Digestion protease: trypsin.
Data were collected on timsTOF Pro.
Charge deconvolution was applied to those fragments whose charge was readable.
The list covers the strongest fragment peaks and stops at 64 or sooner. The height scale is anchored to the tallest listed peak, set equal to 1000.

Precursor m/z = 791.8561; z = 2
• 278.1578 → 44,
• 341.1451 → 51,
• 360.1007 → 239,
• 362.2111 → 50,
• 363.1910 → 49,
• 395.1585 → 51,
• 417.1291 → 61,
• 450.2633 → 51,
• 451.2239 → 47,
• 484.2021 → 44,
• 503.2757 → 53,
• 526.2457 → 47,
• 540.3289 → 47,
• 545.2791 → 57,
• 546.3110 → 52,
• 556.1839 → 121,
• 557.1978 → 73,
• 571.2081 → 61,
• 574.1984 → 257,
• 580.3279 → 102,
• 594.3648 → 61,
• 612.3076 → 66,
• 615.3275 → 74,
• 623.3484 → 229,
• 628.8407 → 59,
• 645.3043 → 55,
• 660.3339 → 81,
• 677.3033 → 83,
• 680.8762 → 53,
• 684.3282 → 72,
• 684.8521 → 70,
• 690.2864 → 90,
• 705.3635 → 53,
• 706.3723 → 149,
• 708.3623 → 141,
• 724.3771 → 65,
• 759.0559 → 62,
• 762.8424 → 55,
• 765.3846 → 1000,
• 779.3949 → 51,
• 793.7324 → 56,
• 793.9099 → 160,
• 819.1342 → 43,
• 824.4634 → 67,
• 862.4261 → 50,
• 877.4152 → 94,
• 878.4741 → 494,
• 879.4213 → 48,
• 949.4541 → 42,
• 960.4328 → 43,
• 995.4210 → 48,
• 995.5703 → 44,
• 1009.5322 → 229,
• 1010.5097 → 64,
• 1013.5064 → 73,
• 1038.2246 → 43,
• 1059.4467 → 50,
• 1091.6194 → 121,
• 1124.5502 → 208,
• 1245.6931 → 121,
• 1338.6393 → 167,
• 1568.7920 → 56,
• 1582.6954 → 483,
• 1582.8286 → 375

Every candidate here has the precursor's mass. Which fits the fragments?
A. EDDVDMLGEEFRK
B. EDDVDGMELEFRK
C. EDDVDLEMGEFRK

Answer: A
In terms of matched b and y ions, the counts are 9 for A, 6 for B and 6 for C.

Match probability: 99%
Peak assignments:
- b3, 360.1007
- b5-H2O, 556.1839
- b5, 574.1984
- y10++, 612.3076
- y5, 708.3623
- y6, 765.3846
- y7, 878.4741
- y8, 1009.5322
- y9, 1124.5502
- y11, 1338.6393
- prec, 1582.6954